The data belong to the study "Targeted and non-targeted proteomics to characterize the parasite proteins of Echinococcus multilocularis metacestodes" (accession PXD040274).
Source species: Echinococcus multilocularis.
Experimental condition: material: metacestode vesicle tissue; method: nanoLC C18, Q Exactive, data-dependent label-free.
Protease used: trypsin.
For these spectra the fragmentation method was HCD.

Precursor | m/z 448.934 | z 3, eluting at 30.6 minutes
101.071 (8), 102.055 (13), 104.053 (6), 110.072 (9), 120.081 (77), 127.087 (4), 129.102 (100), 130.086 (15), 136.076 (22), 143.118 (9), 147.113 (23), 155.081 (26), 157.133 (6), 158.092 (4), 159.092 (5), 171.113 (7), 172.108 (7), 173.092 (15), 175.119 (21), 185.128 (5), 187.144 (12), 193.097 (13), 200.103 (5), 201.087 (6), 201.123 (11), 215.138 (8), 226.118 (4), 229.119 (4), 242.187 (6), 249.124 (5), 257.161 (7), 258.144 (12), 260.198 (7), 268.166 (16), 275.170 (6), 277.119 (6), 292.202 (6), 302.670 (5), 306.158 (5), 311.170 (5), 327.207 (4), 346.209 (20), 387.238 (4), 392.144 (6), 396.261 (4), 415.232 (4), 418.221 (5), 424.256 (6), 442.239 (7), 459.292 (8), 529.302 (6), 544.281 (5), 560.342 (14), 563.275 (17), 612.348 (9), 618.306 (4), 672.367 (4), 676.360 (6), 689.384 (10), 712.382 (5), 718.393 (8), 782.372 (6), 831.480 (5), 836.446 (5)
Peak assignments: 147.113 (y1+ +K); 275.170 (y2+ +Q); 346.209 (y3+ +A); 459.292 (y4+ +L); 560.342 (y5+ +T); 689.384 (y6+ +E); 836.446 (y7+ +F); 242.187 (b2+ +LK); 396.261 (b4+ +PG); 129.102 (y1-H2O+); 130.086 (y1-NH3+); 257.161 (y2-H2O+); 258.144 (y2-NH3+); 268.166 (PGL internal); 415.232 (PGLF internal); 544.281 (PGLFE internal); 101.071 (imm. Q); 102.055 (imm. E); 120.081 (imm. F)
Assignment: LKPGLFETLAQK [firm, 99%]
Bond coverage: 9 of 11
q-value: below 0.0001
Source protein: glutathione transferase (EMGST1, Q27653)
Protein positions: 123-134
Taxon: Echinococcus multilocularis
Neutral mass: 1343.780 Da
Order not fixed by the main ion series: L1-K2, P3-G4